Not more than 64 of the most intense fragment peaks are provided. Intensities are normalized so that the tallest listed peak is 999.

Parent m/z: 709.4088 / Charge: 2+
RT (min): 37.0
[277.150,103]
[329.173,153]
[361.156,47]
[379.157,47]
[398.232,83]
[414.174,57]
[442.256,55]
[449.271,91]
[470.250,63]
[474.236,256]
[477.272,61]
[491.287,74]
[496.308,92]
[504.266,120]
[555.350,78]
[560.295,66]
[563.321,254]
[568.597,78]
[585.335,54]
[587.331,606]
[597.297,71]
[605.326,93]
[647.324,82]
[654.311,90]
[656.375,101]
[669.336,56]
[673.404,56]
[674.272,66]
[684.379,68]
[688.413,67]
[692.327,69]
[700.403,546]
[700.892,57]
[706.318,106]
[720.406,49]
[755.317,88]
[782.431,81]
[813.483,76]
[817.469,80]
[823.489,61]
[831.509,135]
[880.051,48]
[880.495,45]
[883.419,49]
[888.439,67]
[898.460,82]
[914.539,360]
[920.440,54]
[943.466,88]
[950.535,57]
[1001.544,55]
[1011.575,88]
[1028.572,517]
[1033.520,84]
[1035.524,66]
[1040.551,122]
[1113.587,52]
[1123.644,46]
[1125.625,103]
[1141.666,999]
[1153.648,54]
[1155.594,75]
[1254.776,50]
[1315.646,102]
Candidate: YILNTLINGLQR
Confidence: 99%
Molecular formula: C64H108N18O18
Calculated monoisotopic mass: 1416.8089 Da
Matched intensity: 47%
Bonds covered: 7 of 11
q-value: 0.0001
Protein: glutamine--fructose-6-phosphate transaminase (isomerizing) (PDIGIT_LOCUS15211, A0A9W4UTY2)
Residues: 18-29
Protein's organism: Periconia digitata
Observed mass: 1416.803 Da
Ion assignments: {"1141.666": "y_10", "587.331": "y_5", "700.403": "y_6", "1028.572": "y_9", "914.539": "y_8", "831.509": "b_7", "277.150": "b_2", "605.326": "b_5", "1011.575": "y_9-NH3", "813.483": "y_7", "700.892": "precursor-NH3++", "1254.776": "y_11", "1123.644": "y_10-H2O"}

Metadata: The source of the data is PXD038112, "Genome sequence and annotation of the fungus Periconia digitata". Sampled organism(s): Periconia digitata. Sample details: strain: Y3 (CNCM I-4278); material: mycelium. The proteins were cleaved with trypsin. Data were collected on timsTOF Pro.